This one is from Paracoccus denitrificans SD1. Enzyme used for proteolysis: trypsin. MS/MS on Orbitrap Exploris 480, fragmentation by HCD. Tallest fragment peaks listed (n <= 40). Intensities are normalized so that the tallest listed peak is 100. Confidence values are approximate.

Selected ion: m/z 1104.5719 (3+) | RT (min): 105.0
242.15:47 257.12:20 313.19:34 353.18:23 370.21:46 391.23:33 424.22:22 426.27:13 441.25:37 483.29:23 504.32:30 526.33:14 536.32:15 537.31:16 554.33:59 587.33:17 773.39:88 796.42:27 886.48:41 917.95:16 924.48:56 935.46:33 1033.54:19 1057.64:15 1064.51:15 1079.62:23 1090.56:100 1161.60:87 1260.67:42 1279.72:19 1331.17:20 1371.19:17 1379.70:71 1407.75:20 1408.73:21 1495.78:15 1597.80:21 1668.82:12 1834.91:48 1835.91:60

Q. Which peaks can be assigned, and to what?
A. b2 at 242.15, internal QQ at 257.12, internal QLA at 313.19, b3-NH3 at 353.18, b3 at 370.21, internal PPPV at 391.23, internal QQLA at 441.25, b4 at 483.29, internal PPPVL at 504.32, a5 at 526.33, b5-H2O at 536.32, b5-NH3 at 537.31, b5 at 554.33, y5 at 587.33, y7 at 773.39, y8 at 886.48, y17^2+ at 917.95, y9 at 1033.54, b10 at 1057.64, y10 at 1090.56, y11 at 1161.60, y12 at 1260.67, y24^2+ at 1331.17, y25-NH3^2+ at 1371.19, y25^2+ at 1379.70, y13 at 1407.75, y17 at 1834.91, y17 isotope at 1835.91

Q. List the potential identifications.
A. IQQLAPPPVLYEQPENSFVAGFIGENNALR
Confidence in the match: 0.99

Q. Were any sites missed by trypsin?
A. No missed sites.

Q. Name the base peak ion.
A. m/z: 1090.56 | Ion: y10 | Description: the last 10 residues (GFIGENNALR), charge 1+

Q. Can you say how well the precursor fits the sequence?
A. Compared with the calculated m/z (1104.5735), the error amounts to -1.4 ppm.